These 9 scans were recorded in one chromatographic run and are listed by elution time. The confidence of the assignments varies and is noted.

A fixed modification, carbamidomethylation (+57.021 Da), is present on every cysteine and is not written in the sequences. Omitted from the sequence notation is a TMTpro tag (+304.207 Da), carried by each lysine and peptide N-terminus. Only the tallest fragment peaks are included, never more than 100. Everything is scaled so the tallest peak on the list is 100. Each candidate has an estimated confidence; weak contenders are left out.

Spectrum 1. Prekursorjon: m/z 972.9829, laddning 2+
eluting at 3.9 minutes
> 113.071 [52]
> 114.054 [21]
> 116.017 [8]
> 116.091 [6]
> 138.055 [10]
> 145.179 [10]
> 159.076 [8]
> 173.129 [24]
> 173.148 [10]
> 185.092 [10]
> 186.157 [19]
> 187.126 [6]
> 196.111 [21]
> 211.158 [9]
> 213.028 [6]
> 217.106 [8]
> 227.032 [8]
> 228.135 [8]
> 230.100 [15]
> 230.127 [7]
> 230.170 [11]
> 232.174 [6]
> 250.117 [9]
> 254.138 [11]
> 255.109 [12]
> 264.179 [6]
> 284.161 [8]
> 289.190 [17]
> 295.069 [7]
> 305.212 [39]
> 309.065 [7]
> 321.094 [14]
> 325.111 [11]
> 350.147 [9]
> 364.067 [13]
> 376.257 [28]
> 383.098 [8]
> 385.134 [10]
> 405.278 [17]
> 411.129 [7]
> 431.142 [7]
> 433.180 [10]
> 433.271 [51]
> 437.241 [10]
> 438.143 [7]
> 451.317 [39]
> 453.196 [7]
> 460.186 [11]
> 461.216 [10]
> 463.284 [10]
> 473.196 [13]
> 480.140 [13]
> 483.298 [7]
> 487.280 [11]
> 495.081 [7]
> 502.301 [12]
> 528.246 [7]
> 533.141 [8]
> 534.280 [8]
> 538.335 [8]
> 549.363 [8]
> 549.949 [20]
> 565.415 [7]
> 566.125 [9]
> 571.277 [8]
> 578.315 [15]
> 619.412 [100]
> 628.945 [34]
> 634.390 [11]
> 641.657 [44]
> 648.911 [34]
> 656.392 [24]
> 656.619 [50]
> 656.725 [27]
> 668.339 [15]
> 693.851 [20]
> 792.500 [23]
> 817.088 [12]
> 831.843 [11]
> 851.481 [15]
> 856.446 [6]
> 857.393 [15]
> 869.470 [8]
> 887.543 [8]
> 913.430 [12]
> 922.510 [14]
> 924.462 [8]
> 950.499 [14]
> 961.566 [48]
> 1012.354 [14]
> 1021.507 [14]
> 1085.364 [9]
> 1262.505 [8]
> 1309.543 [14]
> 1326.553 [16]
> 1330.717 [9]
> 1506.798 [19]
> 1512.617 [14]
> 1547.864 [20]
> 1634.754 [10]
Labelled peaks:
451.317  y1+ +K
619.412  y3+ +PA
1021.507  y7+
433.271  b1+ +Q
1326.553  b9+
405.278  a1+
305.212  intact tag
Peptide: QSPCFGDDDPAK (confidence 0.45)

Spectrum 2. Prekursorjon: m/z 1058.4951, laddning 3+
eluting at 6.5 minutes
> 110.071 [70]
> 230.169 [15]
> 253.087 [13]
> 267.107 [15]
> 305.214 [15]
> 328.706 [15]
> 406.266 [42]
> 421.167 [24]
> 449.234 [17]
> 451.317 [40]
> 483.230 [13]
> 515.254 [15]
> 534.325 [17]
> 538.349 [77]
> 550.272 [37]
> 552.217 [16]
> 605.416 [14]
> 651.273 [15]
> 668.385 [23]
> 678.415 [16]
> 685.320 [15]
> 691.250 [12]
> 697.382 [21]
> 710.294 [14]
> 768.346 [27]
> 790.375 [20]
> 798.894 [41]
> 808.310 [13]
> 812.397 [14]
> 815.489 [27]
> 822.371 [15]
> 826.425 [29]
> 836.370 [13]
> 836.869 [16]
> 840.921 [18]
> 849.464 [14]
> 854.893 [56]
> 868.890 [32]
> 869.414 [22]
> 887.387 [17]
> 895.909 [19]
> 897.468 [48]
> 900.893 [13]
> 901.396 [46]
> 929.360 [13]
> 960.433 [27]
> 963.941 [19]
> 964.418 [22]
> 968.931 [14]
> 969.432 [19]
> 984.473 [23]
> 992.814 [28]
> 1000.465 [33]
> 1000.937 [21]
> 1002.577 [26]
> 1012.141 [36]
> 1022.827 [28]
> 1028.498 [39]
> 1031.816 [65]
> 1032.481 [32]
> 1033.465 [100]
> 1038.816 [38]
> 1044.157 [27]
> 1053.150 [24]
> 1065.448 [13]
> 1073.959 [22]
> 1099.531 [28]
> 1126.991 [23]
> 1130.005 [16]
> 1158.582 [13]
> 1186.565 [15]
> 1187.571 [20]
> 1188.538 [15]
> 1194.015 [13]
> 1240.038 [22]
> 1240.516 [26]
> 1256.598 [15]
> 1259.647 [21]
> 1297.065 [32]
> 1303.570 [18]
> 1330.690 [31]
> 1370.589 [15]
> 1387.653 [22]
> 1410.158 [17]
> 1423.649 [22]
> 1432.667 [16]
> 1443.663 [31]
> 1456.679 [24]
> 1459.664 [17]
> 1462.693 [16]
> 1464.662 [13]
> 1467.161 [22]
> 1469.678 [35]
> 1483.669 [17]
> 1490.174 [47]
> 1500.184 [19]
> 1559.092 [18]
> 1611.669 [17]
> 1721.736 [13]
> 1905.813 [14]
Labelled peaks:
451.317  y1+ +K
538.349  y2+ +S
406.266  b1+ +T
534.325  b2+ +Q
697.382  b3+ +Y
826.425  b4+ +E
897.468  b5+ +A
1028.498  b6+ +M
1099.531  b7+ +A
1186.565  b8+ +S
1387.653  b10+ +SN
836.370  b12++ +M[Oxidation]H
900.893  b13++ +E
1000.937  b15++ +AE
1065.448  b16++ +E
1240.038  b18++ +WY
678.415  y3-NH3+
1130.005  y16-H2O++
1256.598  b9-NH3+
1158.582  a8+
421.167  int. QYE
110.071  imm(H)
305.214  intact tag
836.869  b12++ 13C
1187.571  b8+ 13C
Peptide: TQYEAMASSNM[Oxidation]HEAEEWYR[Deamidated]SK (confidence 0.95)
Formula: C124[13C]14H207N31[15N]4O46S2; Residues whose order the peaks leave open: S9-N10, M11-H12, A14-E15, W17-Y18

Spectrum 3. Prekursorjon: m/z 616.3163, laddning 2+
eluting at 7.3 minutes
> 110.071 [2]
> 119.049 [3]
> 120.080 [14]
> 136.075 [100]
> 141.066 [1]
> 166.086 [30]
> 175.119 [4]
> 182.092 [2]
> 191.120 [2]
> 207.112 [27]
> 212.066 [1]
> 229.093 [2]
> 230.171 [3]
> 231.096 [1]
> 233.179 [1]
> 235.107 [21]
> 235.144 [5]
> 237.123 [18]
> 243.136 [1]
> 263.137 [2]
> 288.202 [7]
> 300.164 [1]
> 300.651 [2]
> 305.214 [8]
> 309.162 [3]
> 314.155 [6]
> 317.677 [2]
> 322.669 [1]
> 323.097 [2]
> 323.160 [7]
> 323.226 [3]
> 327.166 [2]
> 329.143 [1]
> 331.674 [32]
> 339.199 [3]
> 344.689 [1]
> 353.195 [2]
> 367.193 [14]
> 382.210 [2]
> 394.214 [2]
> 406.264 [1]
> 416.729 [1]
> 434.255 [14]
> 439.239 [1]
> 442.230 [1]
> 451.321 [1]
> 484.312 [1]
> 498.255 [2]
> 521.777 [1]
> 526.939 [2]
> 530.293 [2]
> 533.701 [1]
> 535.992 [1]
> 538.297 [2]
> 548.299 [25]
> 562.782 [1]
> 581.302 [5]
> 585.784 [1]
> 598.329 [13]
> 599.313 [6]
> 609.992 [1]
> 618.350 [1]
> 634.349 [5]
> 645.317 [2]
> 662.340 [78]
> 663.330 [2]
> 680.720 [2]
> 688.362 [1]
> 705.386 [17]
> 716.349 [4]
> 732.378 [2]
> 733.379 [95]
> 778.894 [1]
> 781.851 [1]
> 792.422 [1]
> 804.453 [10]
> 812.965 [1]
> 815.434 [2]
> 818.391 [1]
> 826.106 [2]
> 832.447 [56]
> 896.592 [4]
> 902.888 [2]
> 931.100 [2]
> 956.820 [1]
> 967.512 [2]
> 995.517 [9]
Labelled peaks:
166.086  y1+ +F
237.123  y2+ +A
434.255  b1+ +E
548.299  b2+ +N
662.340  b3+ +N
733.379  b4+ +A
832.447  b5+ +V
995.517  b6+ +Y
530.293  b2-H2O+
645.317  b3-NH3+
716.349  b4-NH3+
406.264  a1+
634.349  a3+
705.386  a4+
804.453  a5+
967.512  a6+
207.112  int. YA-CO
229.093  int. NN
235.107  int. YA
235.144  int. VY-CO
263.137  int. VY
120.080  imm(F)
136.075  imm(Y)
305.214  intact tag
Peptide: ENNAVYAF (confidence 0.99)
Formula: C50[13C]7H83N11[15N]2O17; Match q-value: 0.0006; Residues whose order the peaks leave open: none

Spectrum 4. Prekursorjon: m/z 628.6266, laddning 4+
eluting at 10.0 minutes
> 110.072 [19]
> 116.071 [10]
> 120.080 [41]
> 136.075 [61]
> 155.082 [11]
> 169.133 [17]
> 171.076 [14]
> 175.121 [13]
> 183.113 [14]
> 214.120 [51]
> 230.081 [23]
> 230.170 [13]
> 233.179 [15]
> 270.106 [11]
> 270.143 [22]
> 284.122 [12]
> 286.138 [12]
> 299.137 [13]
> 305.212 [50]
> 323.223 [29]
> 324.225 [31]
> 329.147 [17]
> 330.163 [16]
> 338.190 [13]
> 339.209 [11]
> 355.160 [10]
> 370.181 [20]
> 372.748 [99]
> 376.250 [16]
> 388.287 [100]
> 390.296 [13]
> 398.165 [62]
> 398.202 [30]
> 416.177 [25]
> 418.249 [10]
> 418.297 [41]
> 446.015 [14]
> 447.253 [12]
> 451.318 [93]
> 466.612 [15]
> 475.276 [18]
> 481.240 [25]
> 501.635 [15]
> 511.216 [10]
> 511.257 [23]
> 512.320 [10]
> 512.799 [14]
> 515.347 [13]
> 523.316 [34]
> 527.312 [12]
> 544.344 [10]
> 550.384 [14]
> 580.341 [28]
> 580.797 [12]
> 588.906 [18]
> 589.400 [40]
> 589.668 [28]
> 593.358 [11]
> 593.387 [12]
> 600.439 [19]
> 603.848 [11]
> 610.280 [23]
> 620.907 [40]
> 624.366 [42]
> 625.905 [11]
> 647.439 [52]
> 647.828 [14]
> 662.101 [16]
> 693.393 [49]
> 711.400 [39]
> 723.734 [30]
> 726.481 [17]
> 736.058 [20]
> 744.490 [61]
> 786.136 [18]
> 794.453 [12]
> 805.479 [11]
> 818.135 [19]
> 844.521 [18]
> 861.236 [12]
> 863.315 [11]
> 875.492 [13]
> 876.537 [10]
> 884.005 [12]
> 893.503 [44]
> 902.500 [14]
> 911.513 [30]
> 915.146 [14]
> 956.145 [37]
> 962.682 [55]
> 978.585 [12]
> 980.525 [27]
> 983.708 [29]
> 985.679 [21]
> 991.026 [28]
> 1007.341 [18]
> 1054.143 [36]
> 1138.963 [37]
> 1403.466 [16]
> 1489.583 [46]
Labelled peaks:
451.318  y1+ +K
550.384  y2+ +V
647.439  y3+ +P
324.225  y3++
744.490  y4+ +P
372.748  y4++
588.906  y5++ +K
376.250  b1+ +A
523.316  b2+ +F
624.366  b3+ +T
711.400  b4+ +S
911.513  b6+ +LS
884.005  b10++
726.481  y4-H2O+
693.393  b4-H2O+
893.503  b6-H2O+
875.492  b10-NH3++
511.216  int. SLYM[Oxidation]
120.080  imm(F)
136.075  imm(Y)
305.212  intact tag
Peptide: AFTSLSLYM[Oxidation]KPPVK isolated at M+1 (confidence 0.99)
Formula: C99[13C]21H195N19[15N]6O29S; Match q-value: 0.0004; Residues whose order the peaks leave open: L5-S6, L7-M9

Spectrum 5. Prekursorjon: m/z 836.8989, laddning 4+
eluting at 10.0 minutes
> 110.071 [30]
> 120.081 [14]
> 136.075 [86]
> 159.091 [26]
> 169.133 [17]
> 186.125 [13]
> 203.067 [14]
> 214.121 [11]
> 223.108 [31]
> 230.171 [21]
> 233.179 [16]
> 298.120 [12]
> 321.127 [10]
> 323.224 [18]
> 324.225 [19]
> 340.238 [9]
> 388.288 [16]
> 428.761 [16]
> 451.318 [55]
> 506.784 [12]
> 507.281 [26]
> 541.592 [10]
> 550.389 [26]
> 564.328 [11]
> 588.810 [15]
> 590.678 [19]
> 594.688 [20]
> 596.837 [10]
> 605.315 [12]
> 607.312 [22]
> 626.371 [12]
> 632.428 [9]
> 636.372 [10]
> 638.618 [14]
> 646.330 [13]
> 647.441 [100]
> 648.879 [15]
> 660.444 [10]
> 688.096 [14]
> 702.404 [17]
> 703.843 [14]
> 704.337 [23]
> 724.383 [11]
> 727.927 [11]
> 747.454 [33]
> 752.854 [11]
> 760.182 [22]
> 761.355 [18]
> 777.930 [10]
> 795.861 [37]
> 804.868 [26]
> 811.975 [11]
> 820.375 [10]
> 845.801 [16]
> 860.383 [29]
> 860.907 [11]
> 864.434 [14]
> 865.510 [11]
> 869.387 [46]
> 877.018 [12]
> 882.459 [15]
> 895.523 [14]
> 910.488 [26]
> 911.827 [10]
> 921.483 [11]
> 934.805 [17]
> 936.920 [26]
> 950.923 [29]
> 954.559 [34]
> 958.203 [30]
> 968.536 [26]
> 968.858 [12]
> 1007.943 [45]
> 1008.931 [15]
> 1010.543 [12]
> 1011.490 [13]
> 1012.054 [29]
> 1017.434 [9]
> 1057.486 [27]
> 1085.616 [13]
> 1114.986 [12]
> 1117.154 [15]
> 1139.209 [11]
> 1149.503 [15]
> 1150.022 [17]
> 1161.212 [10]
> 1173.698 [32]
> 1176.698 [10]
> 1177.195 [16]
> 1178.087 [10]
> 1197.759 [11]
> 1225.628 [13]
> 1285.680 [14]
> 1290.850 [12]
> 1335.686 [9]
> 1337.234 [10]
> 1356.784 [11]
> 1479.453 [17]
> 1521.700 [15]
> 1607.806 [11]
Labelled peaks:
451.318  y1+ +K
550.389  y2+ +V
647.441  y3+ +P
324.225  y3++
865.510  y5+ +SM
632.428  b3+ +TLL
747.454  b4+ +D
507.281  b6++ +HE
588.810  b7++ +Y
646.330  b8++ +D
703.843  b9++ +D
1521.700  b10+ +D
761.355  b10++
804.868  b11++ +S
869.387  b12++ +E
950.923  b13++ +Y
1007.943  b14++ +N
1057.486  b15++ +V
1114.986  b16++ +D
607.312  y8-NH3++
795.861  b11-H2O++
860.383  b12-H2O++
1149.503  b17-H2O++
203.067  int. DS
110.071  imm(H)
136.075  imm(Y)
Peptide: TLLDHEYDDDSEYNVDSYSMPVK isolated at M+1 (confidence 0.99)
Formula: C134[13C]14H221N29[15N]4O52S; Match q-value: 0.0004; Residues whose order the peaks leave open: T1-L3, H5-E6, S17-Y18, S19-M20

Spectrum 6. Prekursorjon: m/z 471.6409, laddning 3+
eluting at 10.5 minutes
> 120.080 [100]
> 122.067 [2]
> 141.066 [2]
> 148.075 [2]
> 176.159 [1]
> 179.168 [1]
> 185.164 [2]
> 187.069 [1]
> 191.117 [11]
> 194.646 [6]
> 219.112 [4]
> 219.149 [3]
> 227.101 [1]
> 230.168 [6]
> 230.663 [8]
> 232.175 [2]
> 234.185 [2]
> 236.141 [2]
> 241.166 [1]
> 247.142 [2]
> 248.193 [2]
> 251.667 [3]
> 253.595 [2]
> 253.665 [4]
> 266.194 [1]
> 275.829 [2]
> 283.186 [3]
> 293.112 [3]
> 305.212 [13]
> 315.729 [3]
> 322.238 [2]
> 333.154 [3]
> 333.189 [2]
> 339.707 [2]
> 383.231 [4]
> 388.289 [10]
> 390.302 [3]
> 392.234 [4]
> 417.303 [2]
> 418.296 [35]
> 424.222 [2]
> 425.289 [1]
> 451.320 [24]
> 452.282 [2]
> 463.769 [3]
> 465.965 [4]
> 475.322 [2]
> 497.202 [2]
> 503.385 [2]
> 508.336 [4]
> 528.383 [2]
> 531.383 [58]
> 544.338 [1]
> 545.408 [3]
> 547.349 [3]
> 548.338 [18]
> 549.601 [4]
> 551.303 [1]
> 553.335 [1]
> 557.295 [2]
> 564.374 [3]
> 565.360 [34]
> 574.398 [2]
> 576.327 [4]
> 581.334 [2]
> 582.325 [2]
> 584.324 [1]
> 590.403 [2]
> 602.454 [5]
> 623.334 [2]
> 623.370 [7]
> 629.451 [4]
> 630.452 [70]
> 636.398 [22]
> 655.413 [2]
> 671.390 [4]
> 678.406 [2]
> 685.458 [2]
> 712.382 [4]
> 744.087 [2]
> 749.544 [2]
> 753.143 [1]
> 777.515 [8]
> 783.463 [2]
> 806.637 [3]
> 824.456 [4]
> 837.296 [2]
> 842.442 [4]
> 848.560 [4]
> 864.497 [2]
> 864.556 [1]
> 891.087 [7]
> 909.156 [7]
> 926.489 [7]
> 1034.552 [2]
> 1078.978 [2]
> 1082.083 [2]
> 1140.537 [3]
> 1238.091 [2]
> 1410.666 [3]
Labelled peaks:
451.320  y1+ +K
565.360  y2+ +N
283.186  y2++
636.398  y3+ +A
783.463  y4+ +F
392.234  y4++
418.296  b1+ +L
531.383  b2+ +L
630.452  b3+ +V
777.515  b4+ +F
848.560  b5+ +A
547.349  y2-H2O+
548.338  y2-NH3+
390.302  a1+
503.385  a2+
602.454  a3+
465.965  precursor-NH3+++
191.117  int. FA-CO
219.112  int. FA
219.149  int. VF-CO
247.142  int. VF
333.154  int. FAN
120.080  imm(F)
305.212  intact tag
Peptide: LLVFANK (confidence 0.90); or LIVFANK (confidence 0.05)
These differ only by I and L, which have the same mass.
Formula: C55[13C]14H115N11[15N]4O15; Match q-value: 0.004; Residues whose order the peaks leave open: none

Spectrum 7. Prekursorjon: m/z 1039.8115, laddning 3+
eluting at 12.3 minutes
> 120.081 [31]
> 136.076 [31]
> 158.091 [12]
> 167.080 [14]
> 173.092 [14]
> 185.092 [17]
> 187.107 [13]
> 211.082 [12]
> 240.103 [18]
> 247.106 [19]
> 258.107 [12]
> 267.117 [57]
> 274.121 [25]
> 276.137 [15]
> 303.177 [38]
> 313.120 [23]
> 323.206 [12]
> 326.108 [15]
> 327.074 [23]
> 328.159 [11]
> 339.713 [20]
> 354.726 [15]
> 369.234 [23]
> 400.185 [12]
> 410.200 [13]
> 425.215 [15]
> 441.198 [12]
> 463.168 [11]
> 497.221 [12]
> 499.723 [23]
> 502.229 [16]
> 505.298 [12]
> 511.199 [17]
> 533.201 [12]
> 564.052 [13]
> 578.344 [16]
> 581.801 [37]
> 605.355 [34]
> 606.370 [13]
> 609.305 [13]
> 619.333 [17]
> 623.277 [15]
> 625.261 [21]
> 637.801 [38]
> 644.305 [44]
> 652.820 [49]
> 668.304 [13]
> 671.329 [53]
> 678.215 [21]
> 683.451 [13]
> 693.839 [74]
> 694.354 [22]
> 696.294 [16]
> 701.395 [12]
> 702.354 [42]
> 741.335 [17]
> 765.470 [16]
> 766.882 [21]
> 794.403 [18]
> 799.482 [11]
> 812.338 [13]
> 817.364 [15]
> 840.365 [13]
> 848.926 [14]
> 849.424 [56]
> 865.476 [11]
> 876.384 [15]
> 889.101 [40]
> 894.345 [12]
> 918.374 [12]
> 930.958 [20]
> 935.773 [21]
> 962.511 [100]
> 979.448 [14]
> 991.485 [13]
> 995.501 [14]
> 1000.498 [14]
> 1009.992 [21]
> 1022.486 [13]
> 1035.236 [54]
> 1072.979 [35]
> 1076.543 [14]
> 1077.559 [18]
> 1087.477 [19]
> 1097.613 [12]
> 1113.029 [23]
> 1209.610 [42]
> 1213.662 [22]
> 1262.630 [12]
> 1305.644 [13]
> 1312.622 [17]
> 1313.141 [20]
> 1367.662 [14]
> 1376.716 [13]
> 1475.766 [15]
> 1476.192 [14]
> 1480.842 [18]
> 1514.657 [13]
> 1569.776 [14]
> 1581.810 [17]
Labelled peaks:
313.120  y2+ +MY
1514.657  y13+
605.355  b3+ +NSV
849.424  b5+ +DE
962.511  b6+ +L
1076.543  b7+ +N
120.081  imm(F)
136.076  imm(Y)
Peptide: NSVDELNNNVEAVSQTSSSSFQYMY (confidence 0.90)
Formula: C126[13C]7H202N32[15N]2O50S; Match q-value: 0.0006; Residues whose order the peaks leave open: N1-V3, D4-E5, N8-A12, V13-Y23, M24-Y25

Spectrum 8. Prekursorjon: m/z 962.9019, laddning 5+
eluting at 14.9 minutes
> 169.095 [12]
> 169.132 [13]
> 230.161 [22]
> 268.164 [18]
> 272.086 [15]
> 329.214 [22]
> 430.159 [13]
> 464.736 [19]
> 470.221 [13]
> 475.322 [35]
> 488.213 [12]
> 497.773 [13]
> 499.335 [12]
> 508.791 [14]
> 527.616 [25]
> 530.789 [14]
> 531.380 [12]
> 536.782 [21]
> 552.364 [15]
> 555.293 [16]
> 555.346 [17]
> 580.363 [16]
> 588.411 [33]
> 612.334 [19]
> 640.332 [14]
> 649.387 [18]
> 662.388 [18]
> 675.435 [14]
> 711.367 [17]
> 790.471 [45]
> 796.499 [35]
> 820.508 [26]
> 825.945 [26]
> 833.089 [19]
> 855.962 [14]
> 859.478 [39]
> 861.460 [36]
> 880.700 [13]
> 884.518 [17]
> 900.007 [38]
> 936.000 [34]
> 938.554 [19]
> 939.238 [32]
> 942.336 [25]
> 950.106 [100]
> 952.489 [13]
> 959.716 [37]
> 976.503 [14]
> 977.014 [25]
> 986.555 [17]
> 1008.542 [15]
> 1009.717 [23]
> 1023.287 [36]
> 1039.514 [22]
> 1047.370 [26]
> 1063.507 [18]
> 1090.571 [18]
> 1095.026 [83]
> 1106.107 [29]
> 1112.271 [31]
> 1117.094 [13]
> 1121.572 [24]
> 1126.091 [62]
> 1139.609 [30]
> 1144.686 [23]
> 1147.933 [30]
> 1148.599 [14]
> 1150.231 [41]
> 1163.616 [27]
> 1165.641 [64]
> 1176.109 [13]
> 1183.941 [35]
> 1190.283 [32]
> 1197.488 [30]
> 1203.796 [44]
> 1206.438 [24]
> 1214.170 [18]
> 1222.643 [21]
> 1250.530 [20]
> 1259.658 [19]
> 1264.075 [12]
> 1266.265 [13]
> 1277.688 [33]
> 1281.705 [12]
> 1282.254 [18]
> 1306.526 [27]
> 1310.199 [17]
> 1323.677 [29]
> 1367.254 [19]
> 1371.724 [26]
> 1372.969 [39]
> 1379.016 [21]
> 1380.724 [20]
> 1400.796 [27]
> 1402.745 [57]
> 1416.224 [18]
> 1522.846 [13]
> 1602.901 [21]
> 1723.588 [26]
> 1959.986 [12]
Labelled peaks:
552.364  y2+ +TK
825.945  y11++
861.460  y12++ +A
976.503  y14++ +TE
1126.091  y17++ +EGL
1259.658  y20++ +PAV
1310.199  y21++ +T
475.322  b2+ +GL
588.411  b3+ +L
675.435  b4+ +S
790.471  b5+ +D
1008.542  b7+ +SM
1323.677  b10+ +TDV
1117.094  y17-H2O++
859.478  b6-H2O+
1402.745  b11-H2O+
Peptide: GLLSDSMTDVPVDTGVAARTPAVEGLTEAEEEELRAELTK isolated at M+2 (confidence 0.90)
Formula: C193[13C]14H345N49[15N]4O74S; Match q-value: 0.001; Residues whose order the peaks leave open: G1-L2, S6-M7, T8-V10, P11-R19, P21-V23, E24-L26, T27-E28, E30-L38, T39-K40

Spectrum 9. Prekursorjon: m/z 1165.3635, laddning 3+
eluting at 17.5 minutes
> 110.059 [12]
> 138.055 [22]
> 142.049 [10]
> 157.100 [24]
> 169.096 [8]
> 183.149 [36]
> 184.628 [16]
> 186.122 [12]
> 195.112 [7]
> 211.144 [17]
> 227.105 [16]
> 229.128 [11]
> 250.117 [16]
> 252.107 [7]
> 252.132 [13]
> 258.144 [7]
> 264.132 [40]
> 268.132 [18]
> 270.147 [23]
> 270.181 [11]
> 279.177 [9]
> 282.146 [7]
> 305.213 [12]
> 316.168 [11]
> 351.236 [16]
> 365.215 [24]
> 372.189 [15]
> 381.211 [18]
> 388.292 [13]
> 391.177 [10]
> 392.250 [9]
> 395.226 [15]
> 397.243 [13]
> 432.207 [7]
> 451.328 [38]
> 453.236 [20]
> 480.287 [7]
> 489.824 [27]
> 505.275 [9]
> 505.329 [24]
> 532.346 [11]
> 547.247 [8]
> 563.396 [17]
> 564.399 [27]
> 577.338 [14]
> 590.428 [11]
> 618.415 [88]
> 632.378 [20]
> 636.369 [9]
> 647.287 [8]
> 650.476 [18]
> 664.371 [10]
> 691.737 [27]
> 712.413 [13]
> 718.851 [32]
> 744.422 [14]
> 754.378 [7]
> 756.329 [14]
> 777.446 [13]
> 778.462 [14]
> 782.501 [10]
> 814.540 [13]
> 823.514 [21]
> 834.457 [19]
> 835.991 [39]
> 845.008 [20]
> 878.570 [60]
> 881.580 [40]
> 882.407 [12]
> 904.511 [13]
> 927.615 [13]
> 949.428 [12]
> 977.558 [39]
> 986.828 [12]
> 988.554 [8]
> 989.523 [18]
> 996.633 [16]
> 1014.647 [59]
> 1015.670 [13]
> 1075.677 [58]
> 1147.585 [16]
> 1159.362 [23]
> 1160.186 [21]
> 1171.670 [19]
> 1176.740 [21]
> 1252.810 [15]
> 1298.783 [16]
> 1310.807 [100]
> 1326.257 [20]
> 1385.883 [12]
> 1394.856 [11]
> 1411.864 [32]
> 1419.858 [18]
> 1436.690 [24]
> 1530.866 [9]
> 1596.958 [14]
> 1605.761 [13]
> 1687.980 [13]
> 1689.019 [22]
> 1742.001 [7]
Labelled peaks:
451.328  y1+ +K
564.399  y2+ +L
782.501  y4+ +AF
489.824  y6++ +VP
1075.677  y7+ +P
1176.740  y8+ +T
1687.980  y13+
392.250  b1+ +S
505.329  b2+ +L
618.415  b3+ +L
814.540  b5+ +PV
927.615  b6+ +L
1014.647  b7+ +S
1596.958  b13+
835.991  y13-NH3++
996.633  b7-H2O+
1394.856  b11-H2O+
590.428  a3+
1159.362  precursor-H2O+++
264.132  int. PSP-H2O
282.146  int. PSP
316.168  int. PAF
365.215  int. PVPA
395.226  int. LPSP
397.243  int. PVLS
305.213  intact tag
Peptide: SLLPVLSPTSLPSPLPATLETPVPAFLK (confidence 0.99)
Formula: C153[13C]14H275N31[15N]4O44; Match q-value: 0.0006; Residues whose order the peaks leave open: P4-V5, P8-S13, P14-L15, P16-E20, V23-P24, A25-F26

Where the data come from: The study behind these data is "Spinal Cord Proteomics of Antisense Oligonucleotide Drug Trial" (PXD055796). Sample origin: Homo sapiens. The sample: run type: fraction series; material: spinal cord tissue; extract: high-pH reversed-phase peptide fraction; fraction: 55. Peptides were generated by digestion with trypsin. Fragmentation: HCD; instrument: Orbitrap Astral.